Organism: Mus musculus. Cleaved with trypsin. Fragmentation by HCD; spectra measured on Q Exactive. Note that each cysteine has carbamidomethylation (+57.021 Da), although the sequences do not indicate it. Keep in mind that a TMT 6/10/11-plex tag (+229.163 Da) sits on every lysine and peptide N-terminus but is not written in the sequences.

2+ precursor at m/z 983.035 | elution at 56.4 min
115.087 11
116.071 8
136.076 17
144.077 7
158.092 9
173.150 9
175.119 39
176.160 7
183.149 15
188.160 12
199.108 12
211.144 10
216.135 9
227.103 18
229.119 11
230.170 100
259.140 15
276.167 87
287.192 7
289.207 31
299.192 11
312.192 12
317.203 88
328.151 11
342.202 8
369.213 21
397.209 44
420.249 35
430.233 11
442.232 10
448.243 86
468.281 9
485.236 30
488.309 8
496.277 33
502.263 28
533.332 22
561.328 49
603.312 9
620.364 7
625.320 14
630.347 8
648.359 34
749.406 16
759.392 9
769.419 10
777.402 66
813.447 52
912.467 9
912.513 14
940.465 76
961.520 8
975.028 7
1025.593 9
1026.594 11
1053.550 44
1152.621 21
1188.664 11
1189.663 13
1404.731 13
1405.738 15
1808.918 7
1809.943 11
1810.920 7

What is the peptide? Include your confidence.
SMLSEYIVPLTPETR
Match confidence: secure, 99%

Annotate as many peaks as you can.
230.170 = cleaved tag, 317.203 = b1, 276.167 = y2, 448.243 = b2, 940.465 = b6, 777.402 = b5, 813.447 = y7, 561.328 = b3, 1053.550 = b7, 175.119 = y1, 420.249 = a2, 648.359 = b4, 289.207 = a1, 485.236 = y4-NH3, 502.263 = y4, 533.332 = a3, 1152.621 = b8, 227.103 = PE internal, 136.076 = Y immonium, 749.406 = a5, 1405.738 = y12 13C, 259.140 = y2-NH3, 183.149 = PL-CO internal, 912.513 = y8, 1404.731 = y12, 1189.663 = y10 13C, 312.192 = PLT internal, 199.108 = TP internal, 430.233 = b2-H2O, 328.151 = TPE internal, 1026.594 = y9 13C, 1188.664 = y10, 211.144 = PL internal, 1025.593 = y9, 912.467 = a6, 759.392 = b5-H2O, 603.312 = y5, 158.092 = y1-NH3, 630.347 = b4-H2O, 620.364 = a4